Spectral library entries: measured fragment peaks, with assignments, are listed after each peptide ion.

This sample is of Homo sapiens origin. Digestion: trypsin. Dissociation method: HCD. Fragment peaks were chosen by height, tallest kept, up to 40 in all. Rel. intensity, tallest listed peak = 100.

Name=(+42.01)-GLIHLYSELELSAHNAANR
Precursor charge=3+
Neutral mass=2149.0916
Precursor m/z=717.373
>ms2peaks
[110.072, 16] = imm. H
[120.081, 2]
[136.075, 2] = imm. Y
[160.944, 1]
[175.119, 2] = y1+
[213.124, 6] = b2+
[217.083, 2] = internal-SE
[231.468, 1]
[251.150, 3] = internal-IH
[289.163, 2] = y2+
[298.212, 3] = a3+
[313.024, 18]
[326.205, 2] = b3+
[330.052, 2]
[332.970, 2]
[342.204, 2]
[360.201, 2] = y3+
[371.442, 1]
[392.993, 100]
[463.266, 18] = b4+
[486.210, 2]
[525.841, 2]
[545.280, 14] = y5+
[576.350, 11] = b5+
[609.313, 2]
[669.549, 1]
[682.339, 13] = y6+
[739.417, 6] = b6+
[753.377, 5] = y7+
[840.399, 12]
[913.461, 3]
[953.495, 3] = y9+
[955.492, 7] = b8+
[977.503, 2]
[1068.581, 6] = b9+
[1197.612, 3] = b10+
[1198.619, 3] = b10+ M+1
//
Certainty: 0.99

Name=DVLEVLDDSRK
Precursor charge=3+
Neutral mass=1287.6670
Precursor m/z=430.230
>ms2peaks
[102.055, 3] = imm. E
[120.081, 8]
[127.087, 8]
[129.102, 8] = y1-H2O+
[130.086, 8] = y1-NH3+
[136.076, 13]
[141.102, 4]
[142.086, 9]
[147.113, 10] = y1+
[169.097, 6]
[183.113, 7]
[185.165, 6]
[187.108, 100] = a2+
[201.123, 42] = internal-EV-CO
[215.103, 18] = b2+
[215.139, 25] = internal-LE-CO
[229.118, 8] = internal-EV
[243.134, 40] = internal-LE
[243.650, 3]
[249.160, 3]
[260.197, 4]
[262.152, 5]
[342.202, 9] = internal-VLE
[367.196, 10] = y6++
[390.246, 18] = y3+
[416.729, 13] = y7++
[467.684, 6]
[472.246, 14] = y8-H2O++
[481.252, 7] = y8++
[486.291, 4]
[505.272, 11] = y4+
[529.727, 3]
[530.227, 4]
[537.793, 14] = y9++
[605.287, 4]
[620.300, 25] = y5+
[704.360, 3]
[733.383, 27] = y6+
[832.451, 20] = y7+
[961.499, 3] = y8+
//
Certainty: 0.99